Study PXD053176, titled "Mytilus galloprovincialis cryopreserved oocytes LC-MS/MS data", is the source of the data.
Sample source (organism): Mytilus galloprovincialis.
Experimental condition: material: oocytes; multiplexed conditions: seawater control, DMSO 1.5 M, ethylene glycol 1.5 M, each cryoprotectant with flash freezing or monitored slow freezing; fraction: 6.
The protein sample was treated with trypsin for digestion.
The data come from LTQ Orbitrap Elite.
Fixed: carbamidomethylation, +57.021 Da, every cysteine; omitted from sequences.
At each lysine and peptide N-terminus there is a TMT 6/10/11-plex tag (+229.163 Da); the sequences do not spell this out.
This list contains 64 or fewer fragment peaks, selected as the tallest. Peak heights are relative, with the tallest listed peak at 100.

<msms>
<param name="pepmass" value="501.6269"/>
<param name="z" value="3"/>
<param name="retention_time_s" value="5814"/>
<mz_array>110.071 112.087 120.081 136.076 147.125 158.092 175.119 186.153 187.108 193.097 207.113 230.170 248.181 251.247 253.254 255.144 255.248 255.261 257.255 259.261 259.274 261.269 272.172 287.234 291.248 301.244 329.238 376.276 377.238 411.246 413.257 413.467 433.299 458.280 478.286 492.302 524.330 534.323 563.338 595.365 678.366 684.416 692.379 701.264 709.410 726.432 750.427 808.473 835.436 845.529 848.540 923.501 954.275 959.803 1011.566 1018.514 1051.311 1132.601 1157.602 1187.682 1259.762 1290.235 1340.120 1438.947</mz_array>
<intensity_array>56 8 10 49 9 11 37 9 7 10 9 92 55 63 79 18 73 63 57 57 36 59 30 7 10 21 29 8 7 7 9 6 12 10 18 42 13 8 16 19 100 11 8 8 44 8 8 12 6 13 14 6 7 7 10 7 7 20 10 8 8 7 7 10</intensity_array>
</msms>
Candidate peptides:
#1 VYADVNALRPR - 99%
Precursor mass error: +1.4 ppm
Intensity explained: 40%
Bond coverage: 7 of 10
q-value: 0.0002
Observed mass: 1501.859 Da
Order not shown by the fragments: N6-R9
Assigned peaks:
- y(1), 175.119
- y(2), 272.172
- y(6), 726.432
- y(7)++, 413.257
- y(9), 1011.566
- b(1), 329.238
- b(2), 492.302
- b(3), 563.338
- b(4), 678.366
- y(1)-NH3, 158.092
- y(2)-NH3, 255.144
- y(3)-NH3, 411.246
- y(4)-NH3, 524.330
- y(5)-NH3, 595.365
- y(6)-NH3, 709.410
- y(7)-NH3, 808.473
- y(8)-NH3, 923.501
- y(10)-NH3, 1157.602
- a(1), 301.244
- immonium R-NH3, 112.087
- immonium Y, 136.076
- tag ion, 230.170